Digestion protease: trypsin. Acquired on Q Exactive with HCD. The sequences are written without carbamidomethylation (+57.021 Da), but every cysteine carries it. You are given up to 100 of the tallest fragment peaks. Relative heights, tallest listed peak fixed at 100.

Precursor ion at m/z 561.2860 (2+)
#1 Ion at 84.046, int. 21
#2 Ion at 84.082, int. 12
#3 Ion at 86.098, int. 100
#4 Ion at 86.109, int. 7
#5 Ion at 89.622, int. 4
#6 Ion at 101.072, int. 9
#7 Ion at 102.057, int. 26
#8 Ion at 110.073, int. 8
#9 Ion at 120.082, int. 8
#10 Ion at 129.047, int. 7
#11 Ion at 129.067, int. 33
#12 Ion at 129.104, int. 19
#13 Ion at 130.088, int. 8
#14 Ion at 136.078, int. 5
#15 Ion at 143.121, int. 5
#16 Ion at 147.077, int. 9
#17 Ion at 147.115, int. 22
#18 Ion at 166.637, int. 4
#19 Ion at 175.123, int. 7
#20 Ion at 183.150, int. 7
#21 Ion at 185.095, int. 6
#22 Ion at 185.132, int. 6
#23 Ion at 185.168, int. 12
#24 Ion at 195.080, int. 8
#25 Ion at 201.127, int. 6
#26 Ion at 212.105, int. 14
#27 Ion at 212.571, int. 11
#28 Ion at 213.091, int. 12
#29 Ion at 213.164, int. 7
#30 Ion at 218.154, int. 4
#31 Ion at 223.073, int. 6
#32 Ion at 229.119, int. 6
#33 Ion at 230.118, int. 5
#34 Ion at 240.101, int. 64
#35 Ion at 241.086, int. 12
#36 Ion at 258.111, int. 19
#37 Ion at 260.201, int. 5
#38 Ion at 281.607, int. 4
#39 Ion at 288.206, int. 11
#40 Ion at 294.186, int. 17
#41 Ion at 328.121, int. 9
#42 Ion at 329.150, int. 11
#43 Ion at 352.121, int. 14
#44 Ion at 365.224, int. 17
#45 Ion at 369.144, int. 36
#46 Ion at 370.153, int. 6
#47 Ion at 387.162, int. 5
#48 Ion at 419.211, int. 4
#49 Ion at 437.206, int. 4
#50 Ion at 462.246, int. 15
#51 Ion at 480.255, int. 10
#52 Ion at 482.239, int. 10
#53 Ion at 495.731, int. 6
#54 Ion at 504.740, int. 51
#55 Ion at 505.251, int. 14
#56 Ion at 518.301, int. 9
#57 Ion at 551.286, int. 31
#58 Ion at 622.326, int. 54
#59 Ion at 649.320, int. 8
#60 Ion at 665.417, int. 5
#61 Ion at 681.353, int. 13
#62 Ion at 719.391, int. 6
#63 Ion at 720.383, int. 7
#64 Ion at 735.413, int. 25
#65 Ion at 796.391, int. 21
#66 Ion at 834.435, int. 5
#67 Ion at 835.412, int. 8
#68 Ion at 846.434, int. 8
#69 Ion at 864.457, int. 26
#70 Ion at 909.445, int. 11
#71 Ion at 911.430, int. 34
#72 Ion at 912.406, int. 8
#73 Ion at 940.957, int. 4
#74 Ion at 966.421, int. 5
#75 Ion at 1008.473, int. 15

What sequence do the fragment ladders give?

Neutral precursor mass: 1120.557 Da, from m/z 561.2860 at charge 2+.

y series from the C-terminal end, starting value H2O + H+ (19.018):
y1 147.115: +128.097 = K
y2 294.186: +147.071 = F
y3 365.224: +71.038 = A
y4 480.255: +115.031 = D
y5 551.286: +71.031 = A
y6 622.326: +71.040 = A
y7 735.413: +113.087 = L/I
y8 864.457: +129.044 = E
MH+ exceeds the last y ion by 257.11, corresponding to a gap that could be A + W, or E + Q

What the steps support is [257.11 Da]ELAADAFK; they leave the rest open. Read L as L or I.

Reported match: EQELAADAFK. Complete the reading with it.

- EQ: calculated 257.101, observed 257.11
Whole peptide: calculated 1120.540 Da, measured 1120.557.

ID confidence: 0.99
Peak assignments:
ion	m/z
immonium E-18	84.046
immonium K-17	84.082
immonium L/I	86.098
immonium Q	101.072
a1	102.057
immonium F	120.082
y1-18	129.104
y1-17	130.088
y1	147.115
int(LA)	185.132
a2	230.118
b2-18	240.101
b2-17	241.086
b2	258.111
y2	294.186
int(AADA)	329.150
y3	365.224
b3-18	369.144
y4-18	462.246
y4	480.255
y5	551.286
y6	622.326
y7	735.413
y8	864.457